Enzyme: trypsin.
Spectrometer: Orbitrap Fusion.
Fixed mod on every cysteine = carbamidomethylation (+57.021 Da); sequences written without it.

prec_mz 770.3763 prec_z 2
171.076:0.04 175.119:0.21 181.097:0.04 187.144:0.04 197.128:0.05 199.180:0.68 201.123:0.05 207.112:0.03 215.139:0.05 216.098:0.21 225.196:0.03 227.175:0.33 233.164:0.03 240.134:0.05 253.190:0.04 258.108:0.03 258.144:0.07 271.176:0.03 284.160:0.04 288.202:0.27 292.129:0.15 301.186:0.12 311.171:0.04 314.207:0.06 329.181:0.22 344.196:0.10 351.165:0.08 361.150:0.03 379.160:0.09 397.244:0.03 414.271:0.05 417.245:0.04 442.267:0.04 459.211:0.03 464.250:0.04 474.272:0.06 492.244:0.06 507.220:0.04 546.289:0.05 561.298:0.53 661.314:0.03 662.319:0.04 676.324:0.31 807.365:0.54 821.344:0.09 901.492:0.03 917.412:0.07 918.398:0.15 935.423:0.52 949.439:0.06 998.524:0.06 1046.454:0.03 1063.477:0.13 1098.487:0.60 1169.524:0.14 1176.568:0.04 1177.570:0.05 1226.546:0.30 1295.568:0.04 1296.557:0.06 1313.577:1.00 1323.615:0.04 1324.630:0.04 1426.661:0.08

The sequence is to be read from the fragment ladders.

The precursor ion (m/z 770.3763, charge 2+) has a neutral mass of 1538.738 Da.

Here is the y series, read from the C-terminus and starting from water plus a proton (19.018):
y1 175.119: +156.101 = R
y2 288.202: +113.083 = L/I
y3 417.245: +129.043 = E
y5 561.298: +144.053 = a gap consistent with G + S
y6 676.324: +115.026 = D
y7 807.365: +131.041 = M
y8 935.423: +128.058 = Q
y9 1098.487: +163.064 = Y
y10 1169.524: +71.037 = A
y11 1226.546: +57.022 = G
y12 1313.577: +87.031 = S
y13 1426.661: +113.084 = L/I
Mass difference, last y ion to MH+: 113.08 = L/I

b series, N-terminal residue first, counted from a proton (1.007):
b2 227.175: +226.168 = maybe L/I + L/I
b3 314.207: +87.032 = S
b 442.267: +128.060 = a gap consistent with Q, or A + G

Sequence with mass gaps: LLSGAYQMD<144.053>ELR. Read L as L or I.

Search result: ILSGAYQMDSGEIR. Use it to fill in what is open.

Gap 144.053 -> SG (144.053)
Its calculated mass is 1538.740 Da, and the precursor gives 1538.738.

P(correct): 99%
Fragment matches:
* 175.119 = y1+ +R
* 288.202 = y2+ +I
* 417.245 = y3+ +E
* 561.298 = y5+ +SG
* 676.324 = y6+ +D
* 807.365 = y7+ +M
* 935.423 = y8+ +Q
* 1098.487 = y9+ +Y
* 1169.524 = y10+ +A
* 1226.546 = y11+ +G
* 1313.577 = y12+ +S
* 1426.661 = y13+ +L
* 227.175 = b2+ +IL
* 314.207 = b3+ +S
* 442.267 = b5+ +GA
* 271.176 = y2-NH3+
* 917.412 = y8-H2O+
* 918.398 = y8-NH3+
* 459.211 = y8-H2O++
* 1295.568 = y12-H2O+
* 1296.557 = y12-NH3+
* 199.180 = a2+
* 414.271 = a5+
* 201.123 = LS internal
* 216.098 = SGA internal
* 240.134 = LSG-H2O internal
* 258.144 = LSG internal
* 292.129 = YQ internal
* 329.181 = LSGA internal
* 379.160 = SGAY internal